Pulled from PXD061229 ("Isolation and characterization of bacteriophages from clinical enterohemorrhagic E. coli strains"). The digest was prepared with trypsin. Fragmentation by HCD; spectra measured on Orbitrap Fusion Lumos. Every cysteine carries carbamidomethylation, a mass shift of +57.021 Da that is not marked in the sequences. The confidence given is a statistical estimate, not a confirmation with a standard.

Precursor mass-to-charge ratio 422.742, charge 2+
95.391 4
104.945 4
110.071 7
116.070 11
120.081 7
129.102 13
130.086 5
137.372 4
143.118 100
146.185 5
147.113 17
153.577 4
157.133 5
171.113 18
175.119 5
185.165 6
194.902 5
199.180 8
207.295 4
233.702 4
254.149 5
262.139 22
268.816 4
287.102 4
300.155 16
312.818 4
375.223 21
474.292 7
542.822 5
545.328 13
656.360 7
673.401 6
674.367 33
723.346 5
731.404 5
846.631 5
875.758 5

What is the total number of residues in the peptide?
Peptide length = 8 residues.

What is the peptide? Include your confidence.
GIEAVIDK 99%

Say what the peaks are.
{"129.102": "y1-H2O", "130.086": "y1-NH3", "143.118": "a2", "147.113": "y1", "171.113": "b2", "262.139": "y2", "300.155": "b3", "375.223": "y3", "474.292": "y4", "545.328": "y5", "656.360": "y6-H2O", "674.367": "y6"}

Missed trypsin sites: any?
The peptide contains none.

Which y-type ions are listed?
y1, y2, y3, y4, y5 and y6.

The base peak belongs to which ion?
You are looking at a2 at m/z 143.118, which corresponds to the first 2 residues (GI), charge 1+, minus CO.

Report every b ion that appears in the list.
b2 and b3.